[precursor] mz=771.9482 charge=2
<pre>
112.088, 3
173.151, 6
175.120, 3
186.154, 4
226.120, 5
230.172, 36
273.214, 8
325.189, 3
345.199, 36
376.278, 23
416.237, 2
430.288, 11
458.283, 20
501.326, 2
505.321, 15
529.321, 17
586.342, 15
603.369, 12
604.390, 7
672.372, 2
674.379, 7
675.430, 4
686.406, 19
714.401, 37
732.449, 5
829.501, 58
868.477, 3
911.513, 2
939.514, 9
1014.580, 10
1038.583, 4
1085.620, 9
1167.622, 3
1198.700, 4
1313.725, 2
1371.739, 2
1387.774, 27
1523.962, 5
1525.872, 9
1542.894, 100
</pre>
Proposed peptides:
1) (tmt)-DIAGQPGAVEK(tmt), probability 0.99
Modified residues: a TMT 6/10/11-plex tag on the N-terminus and a TMT 6/10/11-plex tag on K11
Share of listed intensity explained: 83%
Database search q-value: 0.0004
Protein match: HupV protein (hoxC, Q79IP6)
Organism: Cupriavidus necator
Neutral mass: 1541.882 Da
Stretches of unproven order: none
Matched peaks: internal QP (226.120) | intact tag (230.172) | internal PGAV (325.189) | b1 (345.199) | y1 (376.278) | a2 (430.288) | b2 (458.283) | a3 (501.326) | y2 (505.321) | b3 (529.321) | b4 (586.342) | y3 (604.390) | y4 (675.430) | a5 (686.406) | b5 (714.401) | y5 (732.449) | y6 (829.501) | b7 (868.477) | a8 (911.513) | b8 (939.514) | y8 (1014.580) | b9 (1038.583) | y9 (1085.620) | b10 (1167.622) | y10 (1198.700) | precursor (1542.894)

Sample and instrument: The sample comes from Cupriavidus necator H16. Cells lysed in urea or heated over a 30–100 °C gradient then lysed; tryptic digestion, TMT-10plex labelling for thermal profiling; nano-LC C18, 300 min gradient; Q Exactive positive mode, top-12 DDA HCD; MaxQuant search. The sample: strain: H16; material: cells. The protease used was trypsin. Acquisition instrument: Q Exactive. Charge deconvolution was applied to those fragments whose charge was readable.